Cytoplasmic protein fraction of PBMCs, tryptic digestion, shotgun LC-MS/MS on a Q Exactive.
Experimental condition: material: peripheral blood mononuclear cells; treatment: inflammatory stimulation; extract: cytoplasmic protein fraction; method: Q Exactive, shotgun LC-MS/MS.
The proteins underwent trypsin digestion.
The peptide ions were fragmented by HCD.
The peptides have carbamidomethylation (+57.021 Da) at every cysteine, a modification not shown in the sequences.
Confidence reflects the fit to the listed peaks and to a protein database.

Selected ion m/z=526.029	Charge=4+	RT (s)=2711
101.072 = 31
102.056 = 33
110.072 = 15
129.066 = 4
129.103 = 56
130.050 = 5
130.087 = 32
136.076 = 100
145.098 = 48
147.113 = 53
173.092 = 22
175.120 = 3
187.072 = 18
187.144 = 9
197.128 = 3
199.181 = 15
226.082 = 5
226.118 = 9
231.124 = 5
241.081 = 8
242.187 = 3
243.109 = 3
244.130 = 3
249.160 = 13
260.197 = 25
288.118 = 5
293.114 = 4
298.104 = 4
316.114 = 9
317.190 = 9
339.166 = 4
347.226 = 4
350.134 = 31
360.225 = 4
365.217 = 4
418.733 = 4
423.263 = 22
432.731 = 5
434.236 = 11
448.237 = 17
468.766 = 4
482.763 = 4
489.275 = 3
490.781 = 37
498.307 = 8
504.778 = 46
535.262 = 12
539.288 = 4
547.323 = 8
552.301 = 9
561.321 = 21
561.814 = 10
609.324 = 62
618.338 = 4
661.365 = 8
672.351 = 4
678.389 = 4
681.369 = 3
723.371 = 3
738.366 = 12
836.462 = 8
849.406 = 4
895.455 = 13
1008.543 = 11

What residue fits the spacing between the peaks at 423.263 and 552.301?
The gap amounts to 129.038; the matching residue is glutamate (E) at residue mass 129.043.

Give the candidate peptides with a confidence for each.
TADKHKDVIINQEGEYIK (0.99)

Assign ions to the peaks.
{"136.076": "imm Y", "609.324": "y5", "129.103": "y1-H2O", "147.113": "y1", "145.098": "a2", "504.778": "b9^2", "102.056": "imm E", "130.087": "y1-NH3", "101.072": "imm Q", "350.134": "int. GEY", "260.197": "y2", "173.092": "b2", "423.263": "y3", "561.321": "b10^2", "187.072": "int. AD", "448.237": "b8^2", "110.072": "imm H", "895.455": "b8", "535.262": "b5-H2O", "738.366": "y6", "1008.543": "b9", "552.301": "y4", "316.114": "int. EGE", "288.118": "b3", "293.114": "int. EY", "618.338": "b11^2", "849.406": "y7-NH3", "298.104": "int. EGE-H2O", "244.130": "int. DK", "243.109": "int. NQ", "242.187": "y2-H2O", "681.369": "b6"}

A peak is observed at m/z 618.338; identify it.
The signal at m/z 618.338 is annotated b11^2: the first 11 residues (TADKHKDVIIN), charge 2+.